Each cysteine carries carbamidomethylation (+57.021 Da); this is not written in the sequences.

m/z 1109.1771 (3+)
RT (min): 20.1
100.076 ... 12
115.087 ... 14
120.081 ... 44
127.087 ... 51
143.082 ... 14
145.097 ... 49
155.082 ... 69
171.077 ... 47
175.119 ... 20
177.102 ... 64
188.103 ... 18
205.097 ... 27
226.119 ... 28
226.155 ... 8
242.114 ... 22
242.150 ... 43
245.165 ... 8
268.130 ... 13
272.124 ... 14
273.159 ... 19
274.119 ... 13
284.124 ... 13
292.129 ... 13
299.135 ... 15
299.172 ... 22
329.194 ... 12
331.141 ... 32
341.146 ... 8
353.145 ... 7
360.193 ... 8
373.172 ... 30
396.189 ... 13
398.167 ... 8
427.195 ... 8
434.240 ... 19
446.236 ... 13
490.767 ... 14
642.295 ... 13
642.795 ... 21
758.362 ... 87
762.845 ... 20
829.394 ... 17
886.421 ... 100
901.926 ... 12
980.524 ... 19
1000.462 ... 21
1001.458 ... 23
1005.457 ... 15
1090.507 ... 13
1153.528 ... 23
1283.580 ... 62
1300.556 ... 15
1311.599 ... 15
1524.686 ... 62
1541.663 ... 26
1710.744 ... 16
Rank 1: GFSGLDGAKGDAGP(+15.99)AGP(+15.99)KGEPGSPGENGAP(+15.99)GQMGPR, 35%
Ion assignments: y1 at 175.119; y3 at 329.194; y7 at 758.362; y8 at 829.394; y9 at 886.421; y10 at 1000.462; y13 at 1283.580; y13++ at 642.295; y16 at 1524.686; y16++ at 762.845; y18 at 1710.744; b2 at 205.097; b3 at 292.129; b11 at 1005.457; b3-H2O at 274.119; b4-H2O at 331.141; b25-NH3++ at 1090.507; a2 at 177.102; int. PG-CO at 127.087; int. GP(+15.99)-CO at 143.082; int. PG at 155.082; int. GP(+15.99) at 171.077; int. AGP(+15.99) at 242.114; int. P(+15.99)K at 242.150; int. GEP at 284.124; int. P(+15.99)GQ at 299.135; int. GP(+15.99)K at 299.172; int. GEPG at 341.146; int. SGLD at 373.172; int. PGSPG at 396.189; int. PGEN at 398.167; imm(F) at 120.081; y10 13C at 1001.458

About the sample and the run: Organism(s): Homo sapiens. Sample conditions: material: Achilles tendon; extract: fascicle (laser capture). Proteolysis was carried out with trypsin. These spectra were measured on Q Exactive.